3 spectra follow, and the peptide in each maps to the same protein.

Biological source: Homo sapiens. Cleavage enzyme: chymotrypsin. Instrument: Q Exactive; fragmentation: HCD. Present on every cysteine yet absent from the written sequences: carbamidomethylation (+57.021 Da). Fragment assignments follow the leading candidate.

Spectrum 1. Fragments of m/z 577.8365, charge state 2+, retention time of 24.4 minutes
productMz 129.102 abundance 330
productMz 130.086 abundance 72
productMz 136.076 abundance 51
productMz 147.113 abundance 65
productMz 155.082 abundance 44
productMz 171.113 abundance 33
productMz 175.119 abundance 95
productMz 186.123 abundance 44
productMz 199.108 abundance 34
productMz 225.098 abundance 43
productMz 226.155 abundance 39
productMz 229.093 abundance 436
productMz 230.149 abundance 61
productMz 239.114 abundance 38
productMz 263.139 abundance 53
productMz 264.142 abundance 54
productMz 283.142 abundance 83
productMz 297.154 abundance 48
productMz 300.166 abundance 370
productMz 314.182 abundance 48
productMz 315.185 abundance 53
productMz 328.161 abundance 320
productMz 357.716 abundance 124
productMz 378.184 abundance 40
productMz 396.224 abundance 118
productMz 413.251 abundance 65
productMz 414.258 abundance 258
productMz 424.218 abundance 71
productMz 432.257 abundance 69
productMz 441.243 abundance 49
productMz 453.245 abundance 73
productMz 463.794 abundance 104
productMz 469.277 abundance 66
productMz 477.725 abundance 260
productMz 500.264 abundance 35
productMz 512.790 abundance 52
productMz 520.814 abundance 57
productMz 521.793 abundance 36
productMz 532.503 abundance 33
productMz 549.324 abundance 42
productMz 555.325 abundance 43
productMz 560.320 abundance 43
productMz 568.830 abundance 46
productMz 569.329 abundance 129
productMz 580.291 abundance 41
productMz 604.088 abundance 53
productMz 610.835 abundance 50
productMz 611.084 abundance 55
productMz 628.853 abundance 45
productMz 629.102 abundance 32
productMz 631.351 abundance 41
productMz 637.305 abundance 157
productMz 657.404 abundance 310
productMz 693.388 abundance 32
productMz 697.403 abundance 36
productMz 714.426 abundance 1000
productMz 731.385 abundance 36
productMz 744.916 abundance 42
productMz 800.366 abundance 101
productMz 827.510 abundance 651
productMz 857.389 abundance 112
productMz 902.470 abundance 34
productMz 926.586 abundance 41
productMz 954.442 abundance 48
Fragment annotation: y1 at 175.119 | y4 at 432.257 | y6 at 657.404 | y7 at 714.426 | y7(2+) at 357.716 | y8 at 827.510 | y8(2+) at 414.258 | y9 at 926.586 | y9(2+) at 463.794 | y10(2+) at 520.814 | y11(2+) at 549.324 | b3 at 229.093 | b4 at 328.161 | b5 at 441.243 | y7-NH3 at 697.403 | b5-NH3 at 424.218 | a4 at 300.166 | a5 at 413.251 | parent-H2O(2+) at 568.830 | internal GP at 155.082 | internal LG at 171.113 | internal PK at 226.155
Peptide call: GGNVLGPKSVAR (99%)

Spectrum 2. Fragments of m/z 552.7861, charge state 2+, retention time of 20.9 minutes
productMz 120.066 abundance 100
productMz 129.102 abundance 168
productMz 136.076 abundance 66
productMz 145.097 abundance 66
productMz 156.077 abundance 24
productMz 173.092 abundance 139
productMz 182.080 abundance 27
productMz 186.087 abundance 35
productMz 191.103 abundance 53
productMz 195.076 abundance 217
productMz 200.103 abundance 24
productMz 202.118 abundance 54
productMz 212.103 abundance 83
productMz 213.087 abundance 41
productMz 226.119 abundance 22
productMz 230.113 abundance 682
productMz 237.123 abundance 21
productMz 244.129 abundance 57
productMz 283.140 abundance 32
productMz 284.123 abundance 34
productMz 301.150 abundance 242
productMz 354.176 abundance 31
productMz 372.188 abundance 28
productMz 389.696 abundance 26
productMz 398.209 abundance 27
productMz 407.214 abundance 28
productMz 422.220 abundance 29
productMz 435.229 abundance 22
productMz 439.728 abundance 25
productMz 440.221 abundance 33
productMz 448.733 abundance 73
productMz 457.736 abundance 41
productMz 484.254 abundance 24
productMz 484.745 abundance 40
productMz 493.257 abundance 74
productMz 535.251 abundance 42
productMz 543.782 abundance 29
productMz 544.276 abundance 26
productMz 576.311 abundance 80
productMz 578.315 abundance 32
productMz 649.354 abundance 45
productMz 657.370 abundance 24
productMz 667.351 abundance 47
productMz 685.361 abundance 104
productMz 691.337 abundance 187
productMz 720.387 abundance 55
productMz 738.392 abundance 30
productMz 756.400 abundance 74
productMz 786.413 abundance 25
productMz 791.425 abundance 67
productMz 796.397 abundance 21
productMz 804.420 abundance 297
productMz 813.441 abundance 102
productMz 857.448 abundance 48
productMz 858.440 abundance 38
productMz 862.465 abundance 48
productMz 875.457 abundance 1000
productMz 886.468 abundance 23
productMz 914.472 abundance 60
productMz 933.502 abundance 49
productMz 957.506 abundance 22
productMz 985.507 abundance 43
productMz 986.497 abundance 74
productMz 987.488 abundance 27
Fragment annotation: y1 at 120.066 | y2 at 191.103 | y5 at 576.311 | y6 at 691.337 | y7 at 804.420 | y8 at 875.457 | b2 at 230.113 | b3 at 301.150 | b6 at 685.361 | b7(2+) at 407.214 | b8 at 914.472 | b8(2+) at 457.736 | b9 at 985.507 | b9(2+) at 493.257 | y2-H2O at 173.092 | y7-H2O at 786.413 | y8-H2O at 857.448 | y9-NH3 at 986.497 | b2-H2O at 212.103 | b2-NH3 at 213.087 | b3-H2O at 283.140 | b3-NH3 at 284.123 | b6-H2O at 667.351 | b7-NH3 at 796.397 | b7-H2O(2+) at 398.209 | b8-H2O(2+) at 448.733 | b9-H2O(2+) at 484.254 | b9-NH3(2+) at 484.745 | a2 at 202.118 | a6 at 657.370 | a8 at 886.468 | a9 at 957.506 | parent-H2O(2+) at 543.782 | parent-NH3(2+) at 544.276 | internal QA at 200.103
Peptide call: TQALDRQTAT (99%)

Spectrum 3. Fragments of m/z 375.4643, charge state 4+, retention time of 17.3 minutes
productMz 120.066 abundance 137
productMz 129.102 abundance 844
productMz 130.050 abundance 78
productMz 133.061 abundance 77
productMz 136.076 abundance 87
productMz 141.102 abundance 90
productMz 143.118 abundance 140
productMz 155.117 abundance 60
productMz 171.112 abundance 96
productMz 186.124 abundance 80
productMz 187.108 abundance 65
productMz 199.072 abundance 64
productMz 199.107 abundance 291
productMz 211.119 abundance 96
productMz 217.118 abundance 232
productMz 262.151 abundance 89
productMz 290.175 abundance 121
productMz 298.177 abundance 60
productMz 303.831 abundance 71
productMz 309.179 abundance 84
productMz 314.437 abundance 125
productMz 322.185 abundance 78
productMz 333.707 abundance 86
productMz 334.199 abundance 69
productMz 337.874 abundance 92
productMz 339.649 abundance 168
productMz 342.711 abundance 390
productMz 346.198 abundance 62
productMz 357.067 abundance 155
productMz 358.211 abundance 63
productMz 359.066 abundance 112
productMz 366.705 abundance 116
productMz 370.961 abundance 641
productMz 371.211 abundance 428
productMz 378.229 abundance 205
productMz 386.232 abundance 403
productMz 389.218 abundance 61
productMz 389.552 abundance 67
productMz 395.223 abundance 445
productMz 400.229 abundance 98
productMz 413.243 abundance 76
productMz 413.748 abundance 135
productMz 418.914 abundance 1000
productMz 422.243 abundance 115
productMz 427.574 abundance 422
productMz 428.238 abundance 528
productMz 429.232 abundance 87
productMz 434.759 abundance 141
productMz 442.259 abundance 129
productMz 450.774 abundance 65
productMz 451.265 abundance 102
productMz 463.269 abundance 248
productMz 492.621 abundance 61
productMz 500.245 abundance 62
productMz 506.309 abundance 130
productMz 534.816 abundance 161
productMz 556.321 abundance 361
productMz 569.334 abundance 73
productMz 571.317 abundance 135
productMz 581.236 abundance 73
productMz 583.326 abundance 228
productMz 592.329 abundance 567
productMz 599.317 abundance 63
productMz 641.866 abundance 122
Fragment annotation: y1 at 120.066 | y2 at 217.118 | b5 at 556.321 | b6(2+) at 342.711 | b7(2+) at 378.229 | b8(2+) at 413.748 | b9(2+) at 442.259 | b10(2+) at 506.309 | b10(3+) at 337.874 | b11(2+) at 534.816 | b12(2+) at 592.329 | b12(3+) at 395.223 | b13(2+) at 641.866 | y2-H2O at 199.107 | y3-H2O at 298.177 | b2-NH3 at 211.119 | b6-H2O(2+) at 333.707 | b6-NH3(2+) at 334.199 | b12-H2O(2+) at 583.326 | parent-H2O(4+) at 370.961 | parent-NH3(4+) at 371.211 | internal GK at 186.124
Peptide call: ARAEKKAAGKGDVPT (99%)

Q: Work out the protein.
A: Large ribosomal subunit protein eL8 (RPL7A, P62424).

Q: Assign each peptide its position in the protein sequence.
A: TQALDRQTAT (84-93), ARAEKKAAGKGDVPT (116-130), GGNVLGPKSVAR (238-249).

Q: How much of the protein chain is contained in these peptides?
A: Of the 266 residues in the protein, the peptides cover 37, or 14%.